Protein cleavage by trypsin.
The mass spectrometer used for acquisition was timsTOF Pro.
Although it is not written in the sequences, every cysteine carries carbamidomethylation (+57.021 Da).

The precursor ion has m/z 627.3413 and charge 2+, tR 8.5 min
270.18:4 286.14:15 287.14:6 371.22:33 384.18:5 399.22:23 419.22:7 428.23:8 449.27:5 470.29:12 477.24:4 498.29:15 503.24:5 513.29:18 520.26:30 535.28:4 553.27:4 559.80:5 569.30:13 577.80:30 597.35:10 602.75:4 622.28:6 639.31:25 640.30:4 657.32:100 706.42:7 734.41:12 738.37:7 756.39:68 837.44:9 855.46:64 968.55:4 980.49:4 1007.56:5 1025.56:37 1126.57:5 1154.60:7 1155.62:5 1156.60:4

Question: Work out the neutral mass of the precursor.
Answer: Taking the proton mass 1.00728 off the m/z and then multiplying by 2 gives 1252.668 Da.

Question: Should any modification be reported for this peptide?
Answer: No, none.

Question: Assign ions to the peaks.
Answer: y4 at 419.22, y5 at 520.26, y6 at 657.32, y7 at 756.39, y8 at 855.46, y8^2 at 428.23, y9 at 968.55, y10 at 1025.56, y10^2 at 513.29, y11 at 1154.60, y11^2 at 577.80, b3 at 286.14, b4 at 399.22, b5 at 498.29, b6 at 597.35, b7 at 734.41, y5-17 at 503.24, y6-18 at 639.31, y6-17 at 640.30, y7-18 at 738.37, y8-18 at 837.44, y10-18 at 1007.56, a4 at 371.22, a5 at 470.29, a7 at 706.42

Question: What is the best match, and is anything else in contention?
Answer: {"VEGLVVHTNTGK": 0.99}

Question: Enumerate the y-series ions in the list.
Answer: y4, y5, y6, y7, y8, y9, y10 and y11.

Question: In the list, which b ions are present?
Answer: b3, b4, b5, b6 and b7.